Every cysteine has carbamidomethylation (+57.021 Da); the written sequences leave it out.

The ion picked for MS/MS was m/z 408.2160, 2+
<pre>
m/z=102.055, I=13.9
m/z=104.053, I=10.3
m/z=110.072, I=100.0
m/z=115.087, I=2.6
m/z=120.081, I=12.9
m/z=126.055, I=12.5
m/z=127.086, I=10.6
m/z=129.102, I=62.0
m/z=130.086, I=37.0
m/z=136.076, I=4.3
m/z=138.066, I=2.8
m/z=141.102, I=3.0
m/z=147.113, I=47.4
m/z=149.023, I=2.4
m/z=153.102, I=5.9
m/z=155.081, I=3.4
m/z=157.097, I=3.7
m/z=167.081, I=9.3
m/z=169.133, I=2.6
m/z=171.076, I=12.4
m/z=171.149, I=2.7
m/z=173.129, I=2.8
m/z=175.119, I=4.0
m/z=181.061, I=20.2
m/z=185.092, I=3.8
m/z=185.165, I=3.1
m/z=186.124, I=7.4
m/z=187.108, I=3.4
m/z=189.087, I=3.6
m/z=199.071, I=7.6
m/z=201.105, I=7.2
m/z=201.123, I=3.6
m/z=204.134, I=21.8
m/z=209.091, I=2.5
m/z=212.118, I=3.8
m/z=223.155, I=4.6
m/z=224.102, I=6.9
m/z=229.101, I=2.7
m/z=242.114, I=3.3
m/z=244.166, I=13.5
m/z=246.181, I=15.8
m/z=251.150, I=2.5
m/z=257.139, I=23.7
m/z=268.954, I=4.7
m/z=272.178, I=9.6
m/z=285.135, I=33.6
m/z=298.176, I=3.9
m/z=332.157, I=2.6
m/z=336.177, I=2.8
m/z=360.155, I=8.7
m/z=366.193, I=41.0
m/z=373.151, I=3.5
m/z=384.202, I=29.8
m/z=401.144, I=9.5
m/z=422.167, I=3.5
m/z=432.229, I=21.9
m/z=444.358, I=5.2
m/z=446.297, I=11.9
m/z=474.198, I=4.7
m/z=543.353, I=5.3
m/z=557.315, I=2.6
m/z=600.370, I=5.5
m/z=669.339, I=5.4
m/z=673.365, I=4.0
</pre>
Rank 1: HFVPMGK
Estimated confidence: 0.95
PTMs: none
Theoretical neutral mass: 814.4160 Da
Precursor mass error: +1.8 ppm
Protein: DNA-directed RNA polymerase subunit beta' (rpoC, A0AAE6M8H3)
Residues: 1192-1198
Order taken from the database: H1-F2, P4-M5
Peak labels:
<pre>
m/z=102.055, I=13.9 (?)
m/z=104.053, I=10.3 (M immonium)
m/z=110.072, I=100.0 (H immonium)
m/z=115.087, I=2.6 (?)
m/z=120.081, I=12.9 (F immonium)
m/z=126.055, I=12.5 (?)
m/z=127.086, I=10.6 (?)
m/z=129.102, I=62.0 (y1-H2O)
m/z=130.086, I=37.0 (y1-NH3)
m/z=136.076, I=4.3 (?)
m/z=138.066, I=2.8 (?)
m/z=141.102, I=3.0 (?)
m/z=147.113, I=47.4 (y1)
m/z=149.023, I=2.4 (?)
m/z=153.102, I=5.9 (?)
m/z=155.081, I=3.4 (?)
m/z=157.097, I=3.7 (?)
m/z=167.081, I=9.3 (?)
m/z=169.133, I=2.6 (?)
m/z=171.076, I=12.4 (?)
m/z=171.149, I=2.7 (?)
m/z=173.129, I=2.8 (?)
m/z=175.119, I=4.0 (?)
m/z=181.061, I=20.2 (?)
m/z=185.092, I=3.8 (?)
m/z=185.165, I=3.1 (?)
m/z=186.124, I=7.4 (y2-H2O)
m/z=187.108, I=3.4 (y2-NH3)
m/z=189.087, I=3.6 (?)
m/z=199.071, I=7.6 (?)
m/z=201.105, I=7.2 (internal-PM-CO)
m/z=201.123, I=3.6 (?)
m/z=204.134, I=21.8 (y2)
m/z=209.091, I=2.5 (?)
m/z=212.118, I=3.8 (?)
m/z=223.155, I=4.6 (?)
m/z=224.102, I=6.9 (?)
m/z=229.101, I=2.7 (internal-PM)
m/z=242.114, I=3.3 (?)
m/z=244.166, I=13.5 (?)
m/z=246.181, I=15.8 (?)
m/z=251.150, I=2.5 (?)
m/z=257.139, I=23.7 (a2)
m/z=268.954, I=4.7 (?)
m/z=272.178, I=9.6 (?)
m/z=285.135, I=33.6 (b2)
m/z=298.176, I=3.9 (?)
m/z=332.157, I=2.6 (?)
m/z=336.177, I=2.8 (?)
m/z=360.155, I=8.7 (?)
m/z=366.193, I=41.0 (b3-H2O)
m/z=373.151, I=3.5 (?)
m/z=384.202, I=29.8 (b3)
m/z=401.144, I=9.5 (?)
m/z=422.167, I=3.5 (?)
m/z=432.229, I=21.9 (y4)
m/z=444.358, I=5.2 (?)
m/z=446.297, I=11.9 (?)
m/z=474.198, I=4.7 (?)
m/z=543.353, I=5.3 (?)
m/z=557.315, I=2.6 (?)
m/z=600.370, I=5.5 (?)
m/z=669.339, I=5.4 (?)
m/z=673.365, I=4.0 (?)
</pre>

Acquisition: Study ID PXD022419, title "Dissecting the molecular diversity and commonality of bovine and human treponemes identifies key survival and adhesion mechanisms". The sample: material: cell pellet. Proteins were subjected to digestion with trypsin. Mass spectrometer used: Q Exactive.